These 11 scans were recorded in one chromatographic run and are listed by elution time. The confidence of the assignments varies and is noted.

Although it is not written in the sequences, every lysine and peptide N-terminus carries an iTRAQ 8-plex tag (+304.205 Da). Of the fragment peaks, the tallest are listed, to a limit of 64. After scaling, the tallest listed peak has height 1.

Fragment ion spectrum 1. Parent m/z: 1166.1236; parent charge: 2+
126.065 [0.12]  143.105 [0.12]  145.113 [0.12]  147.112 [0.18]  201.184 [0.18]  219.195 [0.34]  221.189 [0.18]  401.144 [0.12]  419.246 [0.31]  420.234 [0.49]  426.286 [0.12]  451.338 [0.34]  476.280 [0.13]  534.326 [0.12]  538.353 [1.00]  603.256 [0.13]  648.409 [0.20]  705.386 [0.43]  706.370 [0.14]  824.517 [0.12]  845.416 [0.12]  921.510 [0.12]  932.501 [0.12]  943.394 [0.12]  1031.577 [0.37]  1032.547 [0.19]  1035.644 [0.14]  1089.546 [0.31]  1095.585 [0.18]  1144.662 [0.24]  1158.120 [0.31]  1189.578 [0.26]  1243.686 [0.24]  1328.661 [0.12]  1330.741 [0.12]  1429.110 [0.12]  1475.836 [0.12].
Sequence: NGQTLNVLVSYDANSK
Certainty: 90%
Chemical formula: C87[13C]14H167N27[15N]2O33
Share of listed intensity explained: 31%
Cleavages seen: 7 of 15
Fragment assignments: y2 = 538.35; b2 = 476.28; b4 = 705.39; b6 = 932.50; b7 = 1031.58; b8 = 1144.66; b10 = 1330.74; b11-H2O = 1475.84

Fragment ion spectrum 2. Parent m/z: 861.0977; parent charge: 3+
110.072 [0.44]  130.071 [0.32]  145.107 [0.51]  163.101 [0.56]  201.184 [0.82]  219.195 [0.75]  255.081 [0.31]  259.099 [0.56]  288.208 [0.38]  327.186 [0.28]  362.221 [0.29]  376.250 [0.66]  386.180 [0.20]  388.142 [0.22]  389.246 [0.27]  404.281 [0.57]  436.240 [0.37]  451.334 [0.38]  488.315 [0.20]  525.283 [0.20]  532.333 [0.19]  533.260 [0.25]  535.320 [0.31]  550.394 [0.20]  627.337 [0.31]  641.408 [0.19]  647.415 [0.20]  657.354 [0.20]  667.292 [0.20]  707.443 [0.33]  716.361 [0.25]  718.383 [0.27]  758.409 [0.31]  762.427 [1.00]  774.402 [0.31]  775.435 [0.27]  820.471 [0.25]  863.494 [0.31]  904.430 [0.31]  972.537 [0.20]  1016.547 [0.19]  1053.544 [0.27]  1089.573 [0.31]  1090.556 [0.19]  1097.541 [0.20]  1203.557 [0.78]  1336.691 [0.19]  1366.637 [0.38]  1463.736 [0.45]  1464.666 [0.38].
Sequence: TAGLDTPGTPYGGWEGSNVELR
Certainty: 90%
Chemical formula: C106[13C]7H173N30[15N]O38
Share of listed intensity explained: 19%
Cleavages seen: 7 of 21
Fragment assignments: y2 = 288.21; y7 = 774.40; y11 = 1203.56; y12 = 1366.64; b4 = 647.42; b5 = 762.43; b6 = 863.49

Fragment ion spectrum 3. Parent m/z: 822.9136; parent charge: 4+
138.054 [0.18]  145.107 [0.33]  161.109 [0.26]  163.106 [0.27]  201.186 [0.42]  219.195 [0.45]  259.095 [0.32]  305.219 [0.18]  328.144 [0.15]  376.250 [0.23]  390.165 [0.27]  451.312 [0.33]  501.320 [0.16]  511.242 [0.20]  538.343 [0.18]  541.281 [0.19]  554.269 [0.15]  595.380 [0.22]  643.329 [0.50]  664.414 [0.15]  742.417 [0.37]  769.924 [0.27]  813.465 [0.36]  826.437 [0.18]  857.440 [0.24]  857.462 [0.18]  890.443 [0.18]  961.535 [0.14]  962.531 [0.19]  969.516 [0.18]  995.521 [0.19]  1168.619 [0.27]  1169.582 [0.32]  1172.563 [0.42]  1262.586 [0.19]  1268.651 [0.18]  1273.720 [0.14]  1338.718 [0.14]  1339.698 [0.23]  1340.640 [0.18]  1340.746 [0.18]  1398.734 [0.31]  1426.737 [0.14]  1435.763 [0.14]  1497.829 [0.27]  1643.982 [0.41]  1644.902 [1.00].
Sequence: TTNVHGEELIVTTTSPYEQAAFGSK
Certainty: 90%
Chemical formula: C131[13C]14H230N36[15N]2O48
Share of listed intensity explained: 19%
Cleavages seen: 7 of 24
Fragment assignments: y1 = 451.31; y2 = 538.34; y5 = 813.47; b5 = 857.46; b8 = 1172.56; b9^2 = 643.33; b10 = 1398.73

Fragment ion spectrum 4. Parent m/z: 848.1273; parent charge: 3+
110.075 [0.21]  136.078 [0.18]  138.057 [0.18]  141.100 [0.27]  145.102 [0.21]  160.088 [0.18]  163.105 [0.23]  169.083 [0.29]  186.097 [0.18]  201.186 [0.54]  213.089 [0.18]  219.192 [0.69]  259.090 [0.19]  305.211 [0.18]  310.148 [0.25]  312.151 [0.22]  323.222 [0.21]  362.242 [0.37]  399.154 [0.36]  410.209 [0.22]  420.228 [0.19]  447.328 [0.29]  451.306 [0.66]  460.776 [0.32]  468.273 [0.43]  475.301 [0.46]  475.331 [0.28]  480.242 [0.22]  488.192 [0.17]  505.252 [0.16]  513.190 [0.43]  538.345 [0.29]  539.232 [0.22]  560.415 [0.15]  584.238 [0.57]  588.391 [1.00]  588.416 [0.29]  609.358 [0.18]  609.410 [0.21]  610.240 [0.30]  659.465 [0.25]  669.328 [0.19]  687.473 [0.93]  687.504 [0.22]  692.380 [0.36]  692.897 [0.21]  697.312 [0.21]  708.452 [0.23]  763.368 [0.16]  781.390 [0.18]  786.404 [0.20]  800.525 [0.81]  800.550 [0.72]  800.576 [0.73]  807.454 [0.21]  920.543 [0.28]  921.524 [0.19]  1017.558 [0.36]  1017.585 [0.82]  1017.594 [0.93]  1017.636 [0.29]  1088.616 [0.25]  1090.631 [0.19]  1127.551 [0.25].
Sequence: GLLVLPGEDNAAAPPDVASK
Certainty: 90%
Chemical formula: C99[13C]14H188N28[15N]2O35
Share of listed intensity explained: 31%
Cleavages seen: 8 of 19
Fragment assignments: y2 = 538.35; y4 = 708.45; y6 = 920.54; y6^2 = 460.78; y7 = 1017.59; y8 = 1088.62; b3 = 588.39; b4 = 687.47; b5 = 800.55; y13-NH3^2 = 786.40; a2 = 447.33; a3 = 560.42; internal-PDV = 312.15; internal-PPDVA = 480.24; internal-PGEDN = 513.19; whole tag = 305.21

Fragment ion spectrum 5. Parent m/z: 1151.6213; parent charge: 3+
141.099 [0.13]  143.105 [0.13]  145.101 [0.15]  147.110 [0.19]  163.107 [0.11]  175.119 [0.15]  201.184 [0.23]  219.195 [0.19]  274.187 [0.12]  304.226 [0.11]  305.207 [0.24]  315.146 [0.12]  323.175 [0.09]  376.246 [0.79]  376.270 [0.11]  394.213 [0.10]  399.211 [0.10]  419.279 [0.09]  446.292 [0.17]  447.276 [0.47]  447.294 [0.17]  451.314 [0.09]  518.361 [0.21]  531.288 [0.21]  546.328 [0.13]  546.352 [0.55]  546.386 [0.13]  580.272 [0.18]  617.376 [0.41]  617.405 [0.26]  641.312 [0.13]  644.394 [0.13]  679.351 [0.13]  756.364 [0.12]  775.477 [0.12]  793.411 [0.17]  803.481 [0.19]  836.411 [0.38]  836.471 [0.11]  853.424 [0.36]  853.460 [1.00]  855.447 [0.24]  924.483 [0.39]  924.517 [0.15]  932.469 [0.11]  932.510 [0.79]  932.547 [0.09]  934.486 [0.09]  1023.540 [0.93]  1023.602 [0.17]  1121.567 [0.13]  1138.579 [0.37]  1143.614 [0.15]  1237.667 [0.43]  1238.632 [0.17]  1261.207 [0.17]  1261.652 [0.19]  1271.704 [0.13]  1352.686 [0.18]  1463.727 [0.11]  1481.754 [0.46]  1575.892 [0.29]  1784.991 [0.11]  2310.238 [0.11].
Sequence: AAVAWEPNKPLSVEDVDVAPPQAGEVR
Certainty: 99%
Chemical formula: C140[13C]14H246N40[15N]2O47
Share of listed intensity explained: 55%
Cleavages seen: 16 of 26
Fragment assignments: y1 = 175.12; y2 = 274.19; y5 = 531.29; y8 = 853.46; y9 = 924.48; y10 = 1023.54; y11 = 1138.58; y12 = 1237.67; y13 = 1352.69; y19 = 2310.24; y21^2 = 1261.21; b1 = 376.25; b2 = 447.29; b3 = 546.35; b5 = 803.48; b6 = 932.51; b8 = 1143.61; b9 = 1575.89; y8-NH3 = 836.41; y11-NH3 = 1121.57; y14-H2O = 1463.73; a3 = 518.36; a5 = 775.48; internal-PPQAGE = 580.27; internal-PLSVED = 641.31

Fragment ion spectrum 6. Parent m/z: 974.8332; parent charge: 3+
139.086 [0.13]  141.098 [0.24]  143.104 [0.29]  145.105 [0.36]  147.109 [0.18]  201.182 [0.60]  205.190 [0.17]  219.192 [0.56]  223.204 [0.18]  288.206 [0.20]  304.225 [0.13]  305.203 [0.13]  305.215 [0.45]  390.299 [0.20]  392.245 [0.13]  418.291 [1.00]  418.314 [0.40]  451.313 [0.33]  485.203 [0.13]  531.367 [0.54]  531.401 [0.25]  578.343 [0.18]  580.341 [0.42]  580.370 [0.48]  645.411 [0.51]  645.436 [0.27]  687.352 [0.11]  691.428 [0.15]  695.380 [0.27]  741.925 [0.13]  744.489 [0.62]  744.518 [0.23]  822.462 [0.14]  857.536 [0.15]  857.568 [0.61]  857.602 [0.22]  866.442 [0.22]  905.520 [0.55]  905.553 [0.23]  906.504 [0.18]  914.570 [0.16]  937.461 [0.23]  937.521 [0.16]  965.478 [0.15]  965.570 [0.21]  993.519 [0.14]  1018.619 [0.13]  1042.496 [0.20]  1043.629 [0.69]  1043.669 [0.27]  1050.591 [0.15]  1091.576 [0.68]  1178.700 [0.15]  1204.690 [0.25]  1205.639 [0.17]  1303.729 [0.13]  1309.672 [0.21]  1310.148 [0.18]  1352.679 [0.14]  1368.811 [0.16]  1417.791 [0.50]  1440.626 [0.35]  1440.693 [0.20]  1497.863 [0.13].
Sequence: SSVLMDIKPWDDETDMK
Certainty: 90%
Chemical formula: C107[13C]21H208N29[15N]3O40S2
Share of listed intensity explained: 8%
Cleavages seen: 8 of 16
Fragment assignments: y1 = 451.31; y6 = 1042.50; y11^2 = 993.52; b1 = 392.25; b3 = 578.34; b4 = 691.43; b5 = 822.46; b7 = 1050.59
Further peaks fit a co-eluting peptide: IINVIGEPIDEK, 2+, precursor 974.57. Ions: y3 = 695.38; b4 = 744.49; b5 = 857.57; y5 = 905.52; b7 = 1043.63; y7 = 1091.58; y9 = 1303.73

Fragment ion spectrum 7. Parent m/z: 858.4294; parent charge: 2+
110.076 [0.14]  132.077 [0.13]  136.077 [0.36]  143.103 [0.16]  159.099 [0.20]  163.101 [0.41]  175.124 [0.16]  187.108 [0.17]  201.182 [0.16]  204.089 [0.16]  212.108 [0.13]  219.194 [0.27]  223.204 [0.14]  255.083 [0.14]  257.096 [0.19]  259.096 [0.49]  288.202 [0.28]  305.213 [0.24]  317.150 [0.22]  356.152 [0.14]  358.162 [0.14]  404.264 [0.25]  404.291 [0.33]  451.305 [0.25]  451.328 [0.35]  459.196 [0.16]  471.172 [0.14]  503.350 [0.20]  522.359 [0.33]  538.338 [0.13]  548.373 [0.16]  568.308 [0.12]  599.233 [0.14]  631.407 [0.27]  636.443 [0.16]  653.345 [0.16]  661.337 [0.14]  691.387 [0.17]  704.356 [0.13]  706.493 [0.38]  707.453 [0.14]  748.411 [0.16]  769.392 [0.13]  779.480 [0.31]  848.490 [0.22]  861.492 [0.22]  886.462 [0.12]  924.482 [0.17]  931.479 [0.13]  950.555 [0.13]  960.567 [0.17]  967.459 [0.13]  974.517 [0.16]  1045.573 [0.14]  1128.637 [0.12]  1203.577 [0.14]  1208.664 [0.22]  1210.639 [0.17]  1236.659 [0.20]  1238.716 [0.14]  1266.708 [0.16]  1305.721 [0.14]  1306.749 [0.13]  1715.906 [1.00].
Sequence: SVAEGLVFEYPNS
Certainty: 90%
Chemical formula: C71[13C]7H118N17[15N]O25
Share of listed intensity explained: 13%
Cleavages seen: 6 of 12
Fragment assignments: y3 = 317.15; b4 = 691.39; b5 = 748.41; b6 = 861.49; b7 = 960.57; b9 = 1236.66; imm. Y = 136.08; whole tag = 305.21

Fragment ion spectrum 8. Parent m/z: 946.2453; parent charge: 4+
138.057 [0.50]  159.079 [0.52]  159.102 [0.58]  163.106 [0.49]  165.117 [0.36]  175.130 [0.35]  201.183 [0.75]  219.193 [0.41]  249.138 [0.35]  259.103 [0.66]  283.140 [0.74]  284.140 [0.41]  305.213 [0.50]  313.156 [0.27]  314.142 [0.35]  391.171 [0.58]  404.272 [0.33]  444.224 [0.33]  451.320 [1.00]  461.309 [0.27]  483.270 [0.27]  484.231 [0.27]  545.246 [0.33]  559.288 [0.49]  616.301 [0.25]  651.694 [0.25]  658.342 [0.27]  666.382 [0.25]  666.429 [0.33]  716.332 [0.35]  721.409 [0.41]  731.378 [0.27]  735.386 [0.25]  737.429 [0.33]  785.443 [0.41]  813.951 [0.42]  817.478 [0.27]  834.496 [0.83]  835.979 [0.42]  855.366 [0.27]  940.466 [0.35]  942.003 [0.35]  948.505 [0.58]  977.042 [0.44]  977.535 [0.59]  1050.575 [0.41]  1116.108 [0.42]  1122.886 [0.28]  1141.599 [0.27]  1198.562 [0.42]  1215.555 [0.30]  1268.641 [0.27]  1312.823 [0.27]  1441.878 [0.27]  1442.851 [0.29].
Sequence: KAYDLLEQTPNAFMLQQFSNPANTK
Certainty: 90%
Chemical formula: C149[13C]21H269N42[15N]3O49S
Share of listed intensity explained: 29%
Cleavages seen: 8 of 24
Fragment assignments: y1 = 451.32; y5 = 834.50; b6 = 1312.82; b7 = 1441.88; b9^2 = 835.98; b12^2 = 977.04; b13^2 = 1050.58; b14^2 = 1116.11; y5-NH3 = 817.48; prec-NH3^4 = 942.00; internal-PNA = 283.14; whole tag = 305.21; b12^2 isotope = 977.54

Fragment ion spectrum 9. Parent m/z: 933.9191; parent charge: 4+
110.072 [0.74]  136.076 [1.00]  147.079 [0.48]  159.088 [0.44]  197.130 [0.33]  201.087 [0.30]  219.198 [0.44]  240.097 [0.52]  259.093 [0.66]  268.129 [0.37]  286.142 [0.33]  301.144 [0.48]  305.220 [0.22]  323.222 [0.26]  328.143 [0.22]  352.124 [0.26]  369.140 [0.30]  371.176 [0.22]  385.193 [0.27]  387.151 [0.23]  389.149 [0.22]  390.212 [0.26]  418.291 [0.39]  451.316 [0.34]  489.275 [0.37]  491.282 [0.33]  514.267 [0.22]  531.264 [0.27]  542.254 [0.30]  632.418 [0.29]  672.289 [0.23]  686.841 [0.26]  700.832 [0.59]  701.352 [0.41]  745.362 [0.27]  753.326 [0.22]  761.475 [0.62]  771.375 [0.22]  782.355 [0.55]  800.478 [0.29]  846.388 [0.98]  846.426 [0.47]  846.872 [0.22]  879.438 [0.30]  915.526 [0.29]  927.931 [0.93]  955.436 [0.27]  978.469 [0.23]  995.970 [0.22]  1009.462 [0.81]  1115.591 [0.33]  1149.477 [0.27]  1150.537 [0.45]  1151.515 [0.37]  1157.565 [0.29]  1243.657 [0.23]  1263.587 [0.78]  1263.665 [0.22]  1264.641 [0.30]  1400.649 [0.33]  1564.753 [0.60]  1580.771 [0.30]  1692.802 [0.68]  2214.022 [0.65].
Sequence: WTGDDVGDLHYQYYPVVPSTVEQEMAEATGA
Certainty: 60%
Fragment assignments: b1 = 491.28; b6 = 978.47; b8 = 1150.54; b9 = 1263.59; b10 = 1400.65; b10^2 = 700.83; b11^2 = 782.36; b12^2 = 846.39; b13^2 = 927.93; b14^2 = 1009.46; b16 = 2214.02; y4-H2O = 301.14; imm. H = 110.07; imm. Y = 136.08; imm. W = 159.09

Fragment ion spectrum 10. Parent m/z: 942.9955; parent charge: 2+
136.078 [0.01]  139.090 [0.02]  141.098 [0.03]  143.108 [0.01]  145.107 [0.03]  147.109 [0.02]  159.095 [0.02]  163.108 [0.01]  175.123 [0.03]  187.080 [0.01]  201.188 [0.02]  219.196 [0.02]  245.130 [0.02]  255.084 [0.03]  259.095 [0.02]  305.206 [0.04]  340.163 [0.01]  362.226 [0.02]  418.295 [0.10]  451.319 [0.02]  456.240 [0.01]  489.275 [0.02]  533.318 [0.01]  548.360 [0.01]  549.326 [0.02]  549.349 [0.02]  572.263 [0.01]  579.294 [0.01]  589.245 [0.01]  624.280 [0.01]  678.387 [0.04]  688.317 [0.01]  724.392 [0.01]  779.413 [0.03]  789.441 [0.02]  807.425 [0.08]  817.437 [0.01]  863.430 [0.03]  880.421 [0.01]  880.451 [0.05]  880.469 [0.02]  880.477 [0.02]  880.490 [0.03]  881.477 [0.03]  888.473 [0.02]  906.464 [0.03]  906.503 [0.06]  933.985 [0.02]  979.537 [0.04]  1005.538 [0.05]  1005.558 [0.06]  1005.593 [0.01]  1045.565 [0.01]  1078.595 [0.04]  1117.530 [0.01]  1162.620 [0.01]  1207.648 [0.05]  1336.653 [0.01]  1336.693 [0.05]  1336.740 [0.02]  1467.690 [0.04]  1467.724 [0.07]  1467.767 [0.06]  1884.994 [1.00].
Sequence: LMEEVVPFFQSVR
Certainty: 99%
Chemical formula: C80[13C]7H137N20[15N]O23S
Share of listed intensity explained: 25%
Cleavages seen: 7 of 12
Fragment assignments: y4 = 489.28; y7 = 880.47; y8 = 979.54; y9 = 1078.60; y10 = 1207.65; y11 = 1336.69; y12 = 1467.72; b1 = 418.30; b3 = 678.39; b4 = 807.43; b5 = 906.50; b6 = 1005.56; y7-NH3 = 863.43; b5-H2O = 888.47

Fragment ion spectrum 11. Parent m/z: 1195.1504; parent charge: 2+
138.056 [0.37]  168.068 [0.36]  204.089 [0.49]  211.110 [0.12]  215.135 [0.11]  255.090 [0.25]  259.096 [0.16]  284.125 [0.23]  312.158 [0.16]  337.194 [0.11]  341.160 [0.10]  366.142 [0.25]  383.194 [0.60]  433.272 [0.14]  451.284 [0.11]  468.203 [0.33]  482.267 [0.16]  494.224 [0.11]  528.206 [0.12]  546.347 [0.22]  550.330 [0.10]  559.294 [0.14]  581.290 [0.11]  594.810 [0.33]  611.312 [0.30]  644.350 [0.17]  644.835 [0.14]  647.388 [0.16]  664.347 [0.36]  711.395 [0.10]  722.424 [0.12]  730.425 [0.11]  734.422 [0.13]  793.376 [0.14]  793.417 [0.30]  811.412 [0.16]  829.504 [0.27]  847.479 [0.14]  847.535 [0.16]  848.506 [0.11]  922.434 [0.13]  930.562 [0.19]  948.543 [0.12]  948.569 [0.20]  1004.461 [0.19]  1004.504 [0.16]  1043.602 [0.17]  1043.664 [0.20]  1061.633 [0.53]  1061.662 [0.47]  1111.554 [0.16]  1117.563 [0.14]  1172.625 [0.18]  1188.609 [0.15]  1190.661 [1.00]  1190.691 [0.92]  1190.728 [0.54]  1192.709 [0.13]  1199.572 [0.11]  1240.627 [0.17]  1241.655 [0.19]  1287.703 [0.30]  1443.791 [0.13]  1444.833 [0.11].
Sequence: QITSITIEPGVEVEVTIADA
Certainty: 90%
Chemical formula: C98[13C]7H177N24[15N]O37
Share of listed intensity explained: 18%
Cleavages seen: 7 of 19
Fragment assignments: b1 = 433.27; b2 = 546.35; b4 = 734.42; b5 = 847.54; b6 = 948.57; b7 = 1061.66; b8 = 1190.69; b5-H2O = 829.50; b6-H2O = 930.56

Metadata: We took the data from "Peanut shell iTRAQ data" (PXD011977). The biological material was derived from Arachis hypogaea. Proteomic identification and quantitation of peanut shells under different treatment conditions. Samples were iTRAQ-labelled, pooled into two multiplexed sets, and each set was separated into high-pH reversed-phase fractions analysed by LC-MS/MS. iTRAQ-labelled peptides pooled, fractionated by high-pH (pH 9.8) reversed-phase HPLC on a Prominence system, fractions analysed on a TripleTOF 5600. The peptides come from proteins digested with trypsin. Acquired on TripleTOF 5600.